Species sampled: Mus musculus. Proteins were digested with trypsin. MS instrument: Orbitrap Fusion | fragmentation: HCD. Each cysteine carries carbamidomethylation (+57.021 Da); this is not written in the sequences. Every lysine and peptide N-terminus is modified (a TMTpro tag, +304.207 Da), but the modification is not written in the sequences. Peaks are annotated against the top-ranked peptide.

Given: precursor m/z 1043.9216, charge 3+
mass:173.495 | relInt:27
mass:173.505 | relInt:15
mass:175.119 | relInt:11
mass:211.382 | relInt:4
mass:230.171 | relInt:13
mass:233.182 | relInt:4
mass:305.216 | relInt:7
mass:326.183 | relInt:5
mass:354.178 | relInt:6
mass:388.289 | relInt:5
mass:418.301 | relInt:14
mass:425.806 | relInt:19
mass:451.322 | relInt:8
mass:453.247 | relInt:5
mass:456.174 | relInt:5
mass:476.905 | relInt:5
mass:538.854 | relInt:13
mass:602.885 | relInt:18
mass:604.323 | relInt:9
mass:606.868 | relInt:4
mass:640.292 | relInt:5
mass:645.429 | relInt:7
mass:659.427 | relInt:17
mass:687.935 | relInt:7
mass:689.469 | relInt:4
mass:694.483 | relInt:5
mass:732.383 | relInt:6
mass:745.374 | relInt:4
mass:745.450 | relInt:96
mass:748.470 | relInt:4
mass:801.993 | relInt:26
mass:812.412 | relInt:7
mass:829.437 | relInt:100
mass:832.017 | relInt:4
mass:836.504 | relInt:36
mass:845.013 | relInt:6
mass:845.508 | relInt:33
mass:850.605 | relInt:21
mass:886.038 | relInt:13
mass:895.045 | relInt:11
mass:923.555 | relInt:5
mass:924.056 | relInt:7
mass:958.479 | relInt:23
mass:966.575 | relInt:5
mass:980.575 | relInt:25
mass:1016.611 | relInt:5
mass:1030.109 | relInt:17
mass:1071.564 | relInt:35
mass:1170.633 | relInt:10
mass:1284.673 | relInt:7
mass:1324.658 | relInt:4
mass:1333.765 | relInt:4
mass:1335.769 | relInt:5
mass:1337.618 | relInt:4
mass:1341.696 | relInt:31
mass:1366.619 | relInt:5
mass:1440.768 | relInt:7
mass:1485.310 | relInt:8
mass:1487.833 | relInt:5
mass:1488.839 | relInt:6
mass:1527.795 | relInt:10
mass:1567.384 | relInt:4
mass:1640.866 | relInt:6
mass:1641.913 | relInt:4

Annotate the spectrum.
175.119,y1
305.216,intact tag
354.178,int PGAGA
418.301,b1
425.806,b2 2+
453.247,int PGAGAV
538.854,b4 2+
602.885,b5 2+
604.323,y6
640.292,int PEQLGD
659.427,b6 2+
687.935,b7 2+
732.383,y8
745.450,b8 2+
801.993,b9 2+
812.412,y9-NH3
829.437,y9
836.504,b10-H2O 2+
845.508,b10 2+
850.605,b2
886.038,b11-H2O 2+
895.045,b11 2+
923.555,b12 2+
924.056,b12 2+ 13C
958.479,y10
980.575,b13 2+
1030.109,b14 2+
1071.564,y11
1170.633,y12
1284.673,y13
1341.696,y14
1440.768,y15
1527.795,y16

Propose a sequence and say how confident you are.
LKPEQLGDISVGNVLEPGAGAVMAR (almost certain)

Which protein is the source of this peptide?
3-ketoacyl-CoA thiolase A, peroxisomal (Acaa1a, Q921H8), residues 78 to 102.

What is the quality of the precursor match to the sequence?
Since the calculated m/z is 1043.9244, the error works out to -2.7 ppm.